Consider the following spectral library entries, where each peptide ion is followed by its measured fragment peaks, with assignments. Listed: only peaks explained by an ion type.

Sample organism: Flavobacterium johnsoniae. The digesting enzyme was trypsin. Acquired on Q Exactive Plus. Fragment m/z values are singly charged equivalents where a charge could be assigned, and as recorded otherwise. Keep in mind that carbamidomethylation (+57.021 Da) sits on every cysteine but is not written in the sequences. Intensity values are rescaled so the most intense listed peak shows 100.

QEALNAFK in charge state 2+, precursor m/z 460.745
(84.045,14.2) "imm. E-H2O"
(84.081,41.1) "imm. K-NH3"
(86.097,100.0) "imm. L/I"
(87.056,2.3) "imm. N"
(101.071,11.3) "a1"
(102.055,6.3) "imm. E"
(120.081,35.5) "imm. F"
(129.102,37.0) "y1-H2O"
(130.086,20.2) "y1-NH3"
(147.112,30.8) "y1"
(258.108,2.5) "b2"
(294.180,12.8) "y2"
(365.218,4.2) "y3"
(479.261,12.2) "y4"
(538.259,7.0) "b5-H2O"
(592.348,5.7) "y5"
(610.288,4.1) "b6-NH3"
(663.380,10.6) "y6"
Probability correct: 0.99